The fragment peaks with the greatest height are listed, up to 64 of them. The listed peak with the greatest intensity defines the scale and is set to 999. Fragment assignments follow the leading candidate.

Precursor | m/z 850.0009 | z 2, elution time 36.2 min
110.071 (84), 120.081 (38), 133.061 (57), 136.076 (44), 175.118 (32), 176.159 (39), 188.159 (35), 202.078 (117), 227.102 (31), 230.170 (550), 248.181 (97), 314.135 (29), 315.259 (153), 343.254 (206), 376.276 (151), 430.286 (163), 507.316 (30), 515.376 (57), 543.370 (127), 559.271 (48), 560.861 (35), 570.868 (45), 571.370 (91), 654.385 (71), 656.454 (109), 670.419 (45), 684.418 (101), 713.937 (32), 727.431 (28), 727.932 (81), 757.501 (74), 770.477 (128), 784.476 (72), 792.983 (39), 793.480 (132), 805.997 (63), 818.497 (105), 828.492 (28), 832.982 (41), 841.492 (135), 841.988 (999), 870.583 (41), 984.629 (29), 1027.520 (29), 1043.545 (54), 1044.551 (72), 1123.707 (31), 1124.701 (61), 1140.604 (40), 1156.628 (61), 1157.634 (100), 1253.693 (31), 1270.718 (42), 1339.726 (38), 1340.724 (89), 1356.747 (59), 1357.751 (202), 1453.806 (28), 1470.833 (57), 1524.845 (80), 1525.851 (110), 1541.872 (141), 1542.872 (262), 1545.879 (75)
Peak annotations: 133.061 = y1, 230.170 = intact tag, 314.135 = int(PES), 315.259 = a1, 343.254 = b1, 430.286 = b2, 515.376 = a3, 543.370 = b3, 559.271 = y5, 570.868 = b8^2, 656.454 = b4, 727.431 = b11^2, 757.501 = b5, 841.492 = precursor-17^2, 870.583 = b6, 984.629 = b7, 1043.545 = y9, 1123.707 = b8-17, 1156.628 = y10, 1339.726 = y12-17, 1356.747 = y12
ID: [TMT6plex]-LSIITINRPESLN (possible, 50%) / [TMT6plex]-ISIITINRPESLN (possible, 50%)
I/L variants: identical fragment masses.
Observed mass: 1697.987 Da

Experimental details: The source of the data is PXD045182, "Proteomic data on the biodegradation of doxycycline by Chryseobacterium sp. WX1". The sample derives from Chryseobacterium sp. P567. Sample details: strain: WX1; material: cells; time: 24 h; medium: doxycycline degradation medium. Peptides were produced with trypsin as the protease. Mass spectrometer: Orbitrap Exploris 480. Fragmentation method: HCD.